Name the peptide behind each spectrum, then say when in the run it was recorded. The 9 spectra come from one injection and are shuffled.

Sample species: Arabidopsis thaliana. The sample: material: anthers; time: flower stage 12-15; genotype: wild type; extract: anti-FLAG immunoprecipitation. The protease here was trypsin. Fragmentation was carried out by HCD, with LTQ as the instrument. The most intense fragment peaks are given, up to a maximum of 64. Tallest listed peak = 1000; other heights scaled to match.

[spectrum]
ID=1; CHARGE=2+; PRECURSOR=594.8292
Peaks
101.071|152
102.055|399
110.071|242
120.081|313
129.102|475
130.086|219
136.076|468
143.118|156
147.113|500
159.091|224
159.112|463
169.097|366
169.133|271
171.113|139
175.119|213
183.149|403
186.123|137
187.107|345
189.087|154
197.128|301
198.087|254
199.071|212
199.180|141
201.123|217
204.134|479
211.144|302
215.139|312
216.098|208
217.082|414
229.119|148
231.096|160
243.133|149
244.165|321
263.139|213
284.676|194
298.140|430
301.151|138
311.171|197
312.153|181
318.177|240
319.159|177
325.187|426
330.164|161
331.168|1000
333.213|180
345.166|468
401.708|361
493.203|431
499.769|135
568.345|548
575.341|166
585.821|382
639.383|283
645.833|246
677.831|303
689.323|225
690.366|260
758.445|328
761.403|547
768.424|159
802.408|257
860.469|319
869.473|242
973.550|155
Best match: QSIVADIESVK - 99%
Explained peaks: y1 at 147.113; y3 at 333.213; y5 at 575.341; y6 at 690.366; y7 at 761.403; y8 at 860.469; y9 at 973.550; b2 at 216.098; y1-H2O at 129.102; y1-NH3 at 130.086; b2-H2O at 198.087; b2-NH3 at 199.071; b3-H2O at 311.171; b3-NH3 at 312.153; a1 at 101.071; precursor-H2O^2 at 585.821; internal IES at 330.164; Imm-E at 102.055
Eluted at 38.9 min

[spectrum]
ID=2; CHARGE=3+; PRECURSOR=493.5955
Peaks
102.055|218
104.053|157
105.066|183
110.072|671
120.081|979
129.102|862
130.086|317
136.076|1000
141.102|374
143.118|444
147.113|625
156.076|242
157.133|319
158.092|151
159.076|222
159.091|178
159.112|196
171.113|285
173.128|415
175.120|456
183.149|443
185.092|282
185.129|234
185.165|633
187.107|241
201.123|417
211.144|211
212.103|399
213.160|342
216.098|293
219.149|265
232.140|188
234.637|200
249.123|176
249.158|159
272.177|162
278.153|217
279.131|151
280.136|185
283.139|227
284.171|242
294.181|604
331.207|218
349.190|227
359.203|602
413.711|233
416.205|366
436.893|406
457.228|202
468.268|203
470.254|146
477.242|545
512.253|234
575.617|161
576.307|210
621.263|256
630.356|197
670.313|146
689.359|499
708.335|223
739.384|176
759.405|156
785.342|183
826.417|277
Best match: VAPNASLSGDVHVGR - 99%
Explained peaks: y1 at 175.120; y2 at 232.140; y3 at 331.207; y4 at 468.268; y4^2 at 234.637; y5^2 at 284.171; y7 at 739.384; y8 at 826.417; y8^2 at 413.711; y9^2 at 470.254; y13^3 at 436.893; b2 at 171.113; y1-NH3 at 158.092; a2 at 143.118; Imm-H at 110.072
Eluted at 20.3 min

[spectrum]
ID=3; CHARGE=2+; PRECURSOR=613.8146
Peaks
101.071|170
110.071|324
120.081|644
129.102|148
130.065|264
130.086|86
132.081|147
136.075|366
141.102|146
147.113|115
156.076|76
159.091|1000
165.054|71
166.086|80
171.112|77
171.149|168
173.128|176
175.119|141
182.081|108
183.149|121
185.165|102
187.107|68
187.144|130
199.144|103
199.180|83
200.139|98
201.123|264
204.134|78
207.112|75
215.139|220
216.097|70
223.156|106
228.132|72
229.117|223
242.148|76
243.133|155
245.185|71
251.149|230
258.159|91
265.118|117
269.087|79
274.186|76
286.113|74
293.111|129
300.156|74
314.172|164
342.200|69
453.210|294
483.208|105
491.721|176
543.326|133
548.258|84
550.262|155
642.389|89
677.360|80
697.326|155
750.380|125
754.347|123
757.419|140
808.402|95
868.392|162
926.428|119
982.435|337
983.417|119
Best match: HLSDPFGNNLL - 99%
Explained peaks: y2 at 245.185; y6 at 677.360; b2 at 251.149; b4 at 453.210; b5 at 550.262; b6 at 697.326; b7 at 754.347; b8 at 868.392; b9 at 982.435; b9^2 at 491.721; b10^2 at 548.258; y3-NH3 at 342.200; b9-NH3^2 at 483.208; a2 at 223.156; internal GNN at 286.113; Imm-H at 110.071; Imm-F at 120.081
Eluted at 46.9 min

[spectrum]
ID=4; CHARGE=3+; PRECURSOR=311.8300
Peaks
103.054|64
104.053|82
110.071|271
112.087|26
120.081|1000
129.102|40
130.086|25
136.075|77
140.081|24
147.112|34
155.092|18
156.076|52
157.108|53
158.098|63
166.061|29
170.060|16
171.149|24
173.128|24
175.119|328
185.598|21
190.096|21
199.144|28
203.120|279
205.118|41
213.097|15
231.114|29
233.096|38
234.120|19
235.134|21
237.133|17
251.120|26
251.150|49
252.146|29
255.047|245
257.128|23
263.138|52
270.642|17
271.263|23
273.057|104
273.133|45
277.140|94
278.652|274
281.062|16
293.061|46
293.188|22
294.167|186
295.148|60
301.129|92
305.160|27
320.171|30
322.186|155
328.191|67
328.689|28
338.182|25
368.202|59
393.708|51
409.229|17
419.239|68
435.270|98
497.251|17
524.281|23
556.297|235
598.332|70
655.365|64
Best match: FMVHRPF - 99%
Explained peaks: y2 at 263.138; y3 at 419.239; y4 at 556.297; y4^2 at 278.652; y5 at 655.365; y6^2 at 393.708; a2 at 251.120; internal MV-CO at 203.120; internal MV at 231.114; internal VH at 237.133; internal HR at 294.167; Imm-M at 104.053; Imm-H at 110.071; Imm-R-NH3 at 112.087; Imm-F at 120.081
Eluted at 26.2 min

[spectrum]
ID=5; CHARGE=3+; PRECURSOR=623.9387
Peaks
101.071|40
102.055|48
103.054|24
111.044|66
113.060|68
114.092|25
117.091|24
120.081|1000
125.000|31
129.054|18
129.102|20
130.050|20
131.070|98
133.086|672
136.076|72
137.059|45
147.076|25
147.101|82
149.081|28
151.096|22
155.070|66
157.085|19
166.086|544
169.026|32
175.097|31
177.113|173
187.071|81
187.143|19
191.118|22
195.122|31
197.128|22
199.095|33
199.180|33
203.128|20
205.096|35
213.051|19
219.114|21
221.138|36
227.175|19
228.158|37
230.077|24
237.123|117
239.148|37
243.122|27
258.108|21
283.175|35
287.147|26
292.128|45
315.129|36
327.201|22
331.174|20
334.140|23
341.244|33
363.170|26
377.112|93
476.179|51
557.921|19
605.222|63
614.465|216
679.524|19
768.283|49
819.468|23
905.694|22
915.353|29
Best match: NDM(+15.99)VEYFGEQLSGFAF - 99%
Explained peaks: y1 at 166.086; y2 at 237.123; b2 at 230.077; b3 at 377.112; b4 at 476.179; b5 at 605.222; b6 at 768.283; b7 at 915.353; y2-H2O at 219.114; b2-NH3 at 213.051; internal GE at 187.071; internal FG at 205.096; internal EQ at 258.108; internal SGF at 292.128; internal GEQ at 315.129; internal FGE at 334.140; Imm-Q at 101.071; Imm-E at 102.055; Imm-F at 120.081; Imm-Y at 136.076
Eluted at 53.9 min

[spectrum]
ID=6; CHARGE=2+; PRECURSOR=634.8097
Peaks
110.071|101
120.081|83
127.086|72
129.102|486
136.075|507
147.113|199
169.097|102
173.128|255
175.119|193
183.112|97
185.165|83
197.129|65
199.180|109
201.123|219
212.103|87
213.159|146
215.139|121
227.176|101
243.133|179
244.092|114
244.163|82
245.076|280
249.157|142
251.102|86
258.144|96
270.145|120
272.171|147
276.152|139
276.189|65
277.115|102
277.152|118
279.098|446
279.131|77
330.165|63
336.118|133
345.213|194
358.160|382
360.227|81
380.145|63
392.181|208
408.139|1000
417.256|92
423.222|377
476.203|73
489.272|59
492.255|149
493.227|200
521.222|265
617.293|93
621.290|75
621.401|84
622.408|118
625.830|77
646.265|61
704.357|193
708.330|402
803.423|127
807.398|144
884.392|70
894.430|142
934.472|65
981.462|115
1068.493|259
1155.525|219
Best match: ISSSSVSEGYPR - 99%
Explained peaks: y1 at 175.119; y2 at 272.171; y4 at 492.255; y6 at 708.330; y7 at 807.398; y8 at 894.430; y9 at 981.462; y10 at 1068.493; y11 at 1155.525; b2 at 201.123; b2-H2O at 183.112; b3-H2O at 270.145; a2 at 173.128; Imm-Y at 136.075
Eluted at 15.2 min

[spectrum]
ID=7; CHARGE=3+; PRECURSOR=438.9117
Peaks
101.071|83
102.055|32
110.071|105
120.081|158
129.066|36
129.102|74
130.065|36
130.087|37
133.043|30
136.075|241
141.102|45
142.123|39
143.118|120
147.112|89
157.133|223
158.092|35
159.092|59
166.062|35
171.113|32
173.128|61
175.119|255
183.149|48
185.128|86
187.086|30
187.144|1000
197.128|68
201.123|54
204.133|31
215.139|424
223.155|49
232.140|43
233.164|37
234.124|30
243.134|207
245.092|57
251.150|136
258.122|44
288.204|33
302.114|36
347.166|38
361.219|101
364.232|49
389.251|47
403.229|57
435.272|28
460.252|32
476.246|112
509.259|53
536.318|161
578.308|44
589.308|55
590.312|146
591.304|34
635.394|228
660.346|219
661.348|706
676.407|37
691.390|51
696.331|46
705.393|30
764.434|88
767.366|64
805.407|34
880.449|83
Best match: ALLHLAGYDSVR - 99%
Explained peaks: y1 at 175.119; y3 at 361.219; y4 at 476.246; y6 at 696.331; y7 at 767.366; y8 at 880.449; y9^2 at 509.259; b2 at 185.128; b4 at 435.272; b7 at 676.407; y1-NH3 at 158.092; a2 at 157.133; internal LLH at 364.232; Imm-H at 110.071; Imm-Y at 136.075
Eluted at 32.2 min

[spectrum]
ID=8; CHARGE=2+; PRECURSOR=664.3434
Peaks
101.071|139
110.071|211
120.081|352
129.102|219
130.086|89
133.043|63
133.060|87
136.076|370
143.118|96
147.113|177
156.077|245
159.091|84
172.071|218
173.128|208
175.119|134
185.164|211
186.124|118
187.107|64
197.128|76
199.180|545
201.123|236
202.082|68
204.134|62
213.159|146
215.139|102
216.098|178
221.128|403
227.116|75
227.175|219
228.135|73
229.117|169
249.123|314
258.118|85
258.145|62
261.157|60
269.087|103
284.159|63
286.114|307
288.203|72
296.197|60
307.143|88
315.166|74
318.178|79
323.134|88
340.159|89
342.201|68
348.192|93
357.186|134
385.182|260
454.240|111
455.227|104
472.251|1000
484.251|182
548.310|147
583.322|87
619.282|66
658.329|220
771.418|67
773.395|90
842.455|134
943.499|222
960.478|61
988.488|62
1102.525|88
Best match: GNNVTALWPGNGK - 99%
Explained peaks: y1 at 147.113; y2 at 204.134; y3 at 318.178; y5 at 472.251; y6 at 658.329; y7 at 771.418; y8 at 842.455; y9 at 943.499; b2 at 172.071; b3 at 286.114; b4 at 385.182; y1-H2O at 129.102; y1-NH3 at 130.086; y2-H2O at 186.124; y2-NH3 at 187.107; y4-H2O at 357.186; y5-NH3 at 455.227; b3-NH3 at 269.087; a3 at 258.118; internal NVT at 315.166; Imm-W at 159.091
Eluted at 32.5 min

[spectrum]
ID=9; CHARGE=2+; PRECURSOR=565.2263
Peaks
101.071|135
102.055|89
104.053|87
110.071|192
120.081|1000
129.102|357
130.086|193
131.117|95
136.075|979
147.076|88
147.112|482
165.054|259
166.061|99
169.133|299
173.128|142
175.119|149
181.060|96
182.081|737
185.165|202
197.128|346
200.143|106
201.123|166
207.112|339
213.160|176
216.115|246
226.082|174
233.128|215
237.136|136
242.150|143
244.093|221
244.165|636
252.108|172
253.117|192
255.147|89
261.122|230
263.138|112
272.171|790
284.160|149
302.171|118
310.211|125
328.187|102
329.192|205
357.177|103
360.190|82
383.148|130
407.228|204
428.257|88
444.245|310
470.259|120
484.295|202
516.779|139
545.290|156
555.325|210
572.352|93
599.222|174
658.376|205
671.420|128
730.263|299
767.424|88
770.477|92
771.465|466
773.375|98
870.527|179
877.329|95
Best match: NHMSEMFAY - 99%
Explained peaks: y1 at 182.081; y2 at 253.117; b2 at 252.108; b3 at 383.148; b5 at 599.222; b6 at 730.263; b7 at 877.329; Imm-E at 102.055; Imm-M at 104.053; Imm-H at 110.071; Imm-F at 120.081; Imm-Y at 136.075
Eluted at 32.5 min